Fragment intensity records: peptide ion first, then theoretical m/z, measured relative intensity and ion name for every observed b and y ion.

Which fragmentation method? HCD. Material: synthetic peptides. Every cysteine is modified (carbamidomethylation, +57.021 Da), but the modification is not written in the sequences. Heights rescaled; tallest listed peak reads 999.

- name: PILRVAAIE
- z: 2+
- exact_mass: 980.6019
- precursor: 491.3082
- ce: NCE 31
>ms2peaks
148.060; 440 (y1)
211.144; 90 (b2)
240.668; 10 (b4++)
261.145; 160 (y2)
290.202; 20 (b5++)
325.721; 130 (b6++)
332.182; 10 (y3)
361.240; 440 (b7++)
417.782; 40 (b8++)
480.329; 30 (b4)
579.398; 20 (b5)
650.435; 110 (b6)
658.388; 40 (y6)
721.472; 999 (b7)
771.472; 310 (y7)
834.556; 320 (b8)
884.556; 110 (y8)

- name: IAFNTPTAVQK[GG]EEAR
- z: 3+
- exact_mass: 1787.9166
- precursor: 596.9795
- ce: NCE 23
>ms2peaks
175.119; 20 (y1)
185.128; 430 (b2)
246.156; 50 (y2)
332.197; 60 (b3)
373.693; 30 (y5++)
375.199; 40 (y3)
437.723; 60 (y6++)
446.240; 40 (b4)
487.257; 50 (y7++)
504.241; 90 (y4)
522.775; 20 (y8++)
547.287; 50 (b5)
573.299; 20 (y9++)
621.826; 739 (y10++)
672.349; 370 (y11++)
729.371; 320 (y12++)
746.379; 120 (y5)
772.391; 10 (b13++)
802.905; 999 (y13++)
816.425; 40 (b8)
838.424; 470 (y14++)
874.438; 130 (y6)
915.493; 20 (b9)
973.506; 40 (y7)
1044.543; 30 (y8)
1145.591; 20 (y9)
1242.644; 100 (y10)

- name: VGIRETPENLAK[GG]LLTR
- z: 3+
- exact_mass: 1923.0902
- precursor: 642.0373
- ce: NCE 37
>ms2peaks
157.097; 30 (b2)
175.119; 250 (y1)
270.181; 20 (b3)
276.167; 210 (y2)
372.740; 40 (y5++)
377.216; 40 (b7++)
389.251; 320 (y3)
408.259; 50 (y6++)
426.282; 20 (b4)
441.738; 70 (b8++)
464.801; 30 (y7++)
498.759; 130 (b9++)
502.335; 709 (y4)
555.301; 110 (b10++)
656.373; 480 (b6)
744.473; 729 (y5)
815.510; 999 (y6)
882.468; 569 (b8)
884.507; 30 (y14++)
913.018; 60 (y15++)
928.594; 230 (y7)
996.511; 709 (b9)
1042.637; 150 (y8)
1109.595; 50 (b10)
1171.679; 30 (y9)
1180.632; 140 (b11)